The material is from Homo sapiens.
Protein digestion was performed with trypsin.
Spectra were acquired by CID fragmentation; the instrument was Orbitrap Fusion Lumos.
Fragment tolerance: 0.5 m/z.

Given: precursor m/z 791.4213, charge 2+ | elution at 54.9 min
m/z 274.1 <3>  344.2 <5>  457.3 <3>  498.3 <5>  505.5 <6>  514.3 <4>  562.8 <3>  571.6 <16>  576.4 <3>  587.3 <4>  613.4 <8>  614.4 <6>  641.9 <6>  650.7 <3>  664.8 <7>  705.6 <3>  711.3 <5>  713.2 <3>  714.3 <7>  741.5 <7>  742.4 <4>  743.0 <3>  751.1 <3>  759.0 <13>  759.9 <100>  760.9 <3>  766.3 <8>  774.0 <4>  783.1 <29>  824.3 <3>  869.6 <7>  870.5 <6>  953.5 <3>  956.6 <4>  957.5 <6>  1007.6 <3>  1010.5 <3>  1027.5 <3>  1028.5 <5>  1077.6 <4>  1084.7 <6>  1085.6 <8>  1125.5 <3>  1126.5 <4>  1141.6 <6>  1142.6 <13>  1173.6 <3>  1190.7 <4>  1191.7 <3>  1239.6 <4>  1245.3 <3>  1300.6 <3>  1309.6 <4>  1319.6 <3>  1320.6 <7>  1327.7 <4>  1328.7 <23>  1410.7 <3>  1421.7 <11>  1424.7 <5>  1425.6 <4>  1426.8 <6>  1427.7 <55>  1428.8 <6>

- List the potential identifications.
  [+229.1629]-NLGVQQSQGWVH [0.99]

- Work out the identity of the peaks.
  b4 613.4
b5 741.5
b6 869.6
b11 1426.8
b8 1084.7
b9 1141.6
y4 498.3
b1 344.2
b5 13C 742.4
b7 956.6
b3 514.3
b10 1327.7
b2 457.3
y10 1125.5
y7-NH3 824.3

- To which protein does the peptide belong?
  Cyclin-dependent kinases regulatory subunit 1 (CKS1B, P61024), residues 45 to 56.

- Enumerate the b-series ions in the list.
  b1, b2, b3, b4, b5, b6, b7, b8, b9, b10 and b11.

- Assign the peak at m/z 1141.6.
  mz=1141.6; ion=b9; description=the first 9 residues (NLGVQQSQG), charge 1+